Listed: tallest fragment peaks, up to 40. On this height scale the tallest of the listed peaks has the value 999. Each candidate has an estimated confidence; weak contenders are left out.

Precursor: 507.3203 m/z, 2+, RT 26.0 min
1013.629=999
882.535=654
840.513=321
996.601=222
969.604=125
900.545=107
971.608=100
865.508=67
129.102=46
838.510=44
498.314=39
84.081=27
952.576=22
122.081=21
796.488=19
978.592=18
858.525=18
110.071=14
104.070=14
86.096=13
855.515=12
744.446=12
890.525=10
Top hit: IAARRTGRL
Confidence in the match: 0.90
Mods: none | Chemical formula: C42H80N18O11 | Calculated mass: 1012.6254 Da | Precursor mass error: +0.6 ppm | Matched intensity: 64% | Bond coverage: 2 of 8 | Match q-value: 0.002 | Source protein: Large ribosomal subunit protein uL2 (RPL8, P62917) | Order not shown by the fragments: A2-R8
Ions assigned:
prec: 1013.629
b(8): 882.535
y(8): 900.545
b(8)-NH3: 865.508
prec-H2O 2+: 498.314
immonium L/I: 86.096

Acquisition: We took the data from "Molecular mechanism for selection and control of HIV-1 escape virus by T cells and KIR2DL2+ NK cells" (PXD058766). Species listed for the study: Homo sapiens and Human immunodeficiency virus 1. Sample preparation did not include digestion with a protease. Instrument | Q Exactive HF.